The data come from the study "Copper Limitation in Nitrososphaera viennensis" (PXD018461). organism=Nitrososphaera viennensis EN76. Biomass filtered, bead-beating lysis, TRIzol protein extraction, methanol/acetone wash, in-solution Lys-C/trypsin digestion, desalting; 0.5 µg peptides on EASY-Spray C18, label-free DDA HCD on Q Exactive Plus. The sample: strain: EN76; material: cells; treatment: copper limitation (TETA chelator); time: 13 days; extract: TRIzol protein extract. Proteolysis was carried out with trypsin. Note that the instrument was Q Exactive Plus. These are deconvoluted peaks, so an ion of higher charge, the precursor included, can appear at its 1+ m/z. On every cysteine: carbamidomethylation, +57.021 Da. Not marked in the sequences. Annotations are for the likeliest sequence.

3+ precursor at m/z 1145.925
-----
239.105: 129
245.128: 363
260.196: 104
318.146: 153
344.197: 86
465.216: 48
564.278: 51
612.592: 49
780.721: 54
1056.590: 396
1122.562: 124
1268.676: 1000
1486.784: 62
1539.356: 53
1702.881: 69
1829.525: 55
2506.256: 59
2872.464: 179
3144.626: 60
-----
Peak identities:
260.196 y2 +LK
1056.590 y9
1268.676 y11 +PD
1702.881 y15
2872.464 y26
318.146 b3 +GYP
465.216 b4 +F
564.278 b5 +V
245.128 int. PF
344.197 int. PFV
Top candidate: GYPFVTENGNIILDTVFSSIPDPEKAELELK
Confidence: possible, 60%
Observed mass: 3434.753 Da